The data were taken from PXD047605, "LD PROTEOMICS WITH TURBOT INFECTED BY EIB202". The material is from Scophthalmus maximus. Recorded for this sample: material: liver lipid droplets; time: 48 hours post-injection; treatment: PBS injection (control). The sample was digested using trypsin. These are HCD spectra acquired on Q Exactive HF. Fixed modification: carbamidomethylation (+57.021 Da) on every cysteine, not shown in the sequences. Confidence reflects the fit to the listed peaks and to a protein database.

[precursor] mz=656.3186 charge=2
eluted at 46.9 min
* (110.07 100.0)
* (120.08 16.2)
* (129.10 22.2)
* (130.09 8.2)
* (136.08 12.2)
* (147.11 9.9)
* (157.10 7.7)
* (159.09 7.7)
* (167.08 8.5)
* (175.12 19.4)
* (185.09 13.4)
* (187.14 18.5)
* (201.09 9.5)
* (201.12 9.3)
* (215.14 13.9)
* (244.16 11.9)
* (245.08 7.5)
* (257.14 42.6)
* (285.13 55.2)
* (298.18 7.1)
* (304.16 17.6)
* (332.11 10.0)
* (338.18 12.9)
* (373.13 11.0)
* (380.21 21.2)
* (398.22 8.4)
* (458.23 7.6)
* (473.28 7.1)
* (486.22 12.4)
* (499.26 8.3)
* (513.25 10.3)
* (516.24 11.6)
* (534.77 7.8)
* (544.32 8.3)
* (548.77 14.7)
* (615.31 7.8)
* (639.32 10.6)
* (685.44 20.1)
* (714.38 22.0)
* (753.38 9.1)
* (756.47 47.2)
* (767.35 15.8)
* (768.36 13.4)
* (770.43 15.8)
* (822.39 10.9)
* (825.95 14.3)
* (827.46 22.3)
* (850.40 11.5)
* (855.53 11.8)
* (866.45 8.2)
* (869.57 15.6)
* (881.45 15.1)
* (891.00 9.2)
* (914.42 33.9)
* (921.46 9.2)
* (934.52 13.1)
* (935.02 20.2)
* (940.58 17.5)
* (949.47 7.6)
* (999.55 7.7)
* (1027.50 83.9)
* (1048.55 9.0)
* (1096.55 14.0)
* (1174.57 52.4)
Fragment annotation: {"110.07": "imm H", "120.08": "imm F", "136.08": "imm Y", "159.09": "imm W", "175.12": "y1", "257.14": "a2", "285.13": "b2", "338.18": "y2", "380.21": "b3-H2O", "398.22": "b3", "767.35": "y5", "914.42": "y6", "1027.50": "y7", "1174.57": "y8"}
Sequences that fit: {"HFLFWNEYR": 0.99}
Modified residues: none
Monoisotopic mass: 1310.6196 Da
Intensity explained: 43%
Bonds covered: 6 of 8
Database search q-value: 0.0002
From protein: EGF-like domain-containing protein (SMAX5B_014046, A0A2U9BGW7)
Taxon: Scophthalmus maximus
Order taken from the database: W5-E7